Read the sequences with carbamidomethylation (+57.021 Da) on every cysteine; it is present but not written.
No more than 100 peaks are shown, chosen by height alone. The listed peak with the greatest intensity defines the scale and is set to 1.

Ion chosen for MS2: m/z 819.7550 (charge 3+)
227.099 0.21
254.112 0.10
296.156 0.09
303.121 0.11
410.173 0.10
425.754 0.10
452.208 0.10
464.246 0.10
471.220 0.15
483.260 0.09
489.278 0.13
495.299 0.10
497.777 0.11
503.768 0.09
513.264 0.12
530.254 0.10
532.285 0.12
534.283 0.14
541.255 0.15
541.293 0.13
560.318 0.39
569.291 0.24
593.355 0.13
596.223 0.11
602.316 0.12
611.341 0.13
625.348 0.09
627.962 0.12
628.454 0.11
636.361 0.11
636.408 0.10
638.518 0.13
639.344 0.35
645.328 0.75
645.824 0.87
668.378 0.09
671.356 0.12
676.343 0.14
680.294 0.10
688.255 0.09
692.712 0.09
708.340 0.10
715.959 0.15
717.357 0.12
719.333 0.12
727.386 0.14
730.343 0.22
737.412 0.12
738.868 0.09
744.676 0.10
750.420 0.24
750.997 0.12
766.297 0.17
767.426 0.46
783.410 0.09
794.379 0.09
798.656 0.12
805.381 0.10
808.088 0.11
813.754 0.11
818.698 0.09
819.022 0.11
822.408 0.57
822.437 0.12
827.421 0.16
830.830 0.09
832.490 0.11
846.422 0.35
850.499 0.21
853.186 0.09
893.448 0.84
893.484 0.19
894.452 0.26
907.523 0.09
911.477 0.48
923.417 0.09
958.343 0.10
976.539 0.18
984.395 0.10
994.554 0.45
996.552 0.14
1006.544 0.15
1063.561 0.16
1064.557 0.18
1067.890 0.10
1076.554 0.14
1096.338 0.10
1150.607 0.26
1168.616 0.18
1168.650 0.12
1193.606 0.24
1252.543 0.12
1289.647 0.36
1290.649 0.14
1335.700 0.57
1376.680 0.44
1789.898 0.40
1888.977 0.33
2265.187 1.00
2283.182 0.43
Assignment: SSPPTVVVSGIGSPEGIAFDWINK
ID confidence: high
Could also be: nothing close
Theoretical neutral mass: 2456.2587 Da
Residues whose order the peaks leave open: P3-V6, S9-G10, P14-E15, F19-D20, W21-K24
Labelled peaks: 254.112 b3-H2O, 452.208 b5-H2O, 503.768 y8++, 532.285 y9++, 541.293 a6, 560.318 y4, 569.291 b6, 645.328 y11++, 645.824 y11++ M+1, 708.340 y13-H2O++, 717.357 y13++, 767.426 b8, 805.381 y6-NH3, 813.754 p-H2O+++, 822.408 y6, 893.448 y7, 894.452 y7 M+1, 911.477 b10, 1006.544 y8, 1063.561 y9, 1064.557 y9 M+1, 1150.607 b13-H2O, 1168.616 b13, 1289.647 y11, 1290.649 y11 M+1, 1376.680 y12, 1789.898 y17, 1888.977 y18, 2265.187 y22-H2O, 2283.182 y22

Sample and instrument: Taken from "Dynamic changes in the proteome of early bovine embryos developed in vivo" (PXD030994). Sampled organism(s): Bos taurus. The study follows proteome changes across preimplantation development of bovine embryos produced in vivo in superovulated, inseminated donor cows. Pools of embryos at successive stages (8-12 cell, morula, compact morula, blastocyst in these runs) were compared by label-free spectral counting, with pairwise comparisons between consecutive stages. Experimental condition: strain: Holstein (donor dams); material: pooled embryos; setting: developed in vivo; time: blastocyst. The digestion used trypsin. Analysis was carried out on timsTOF Pro.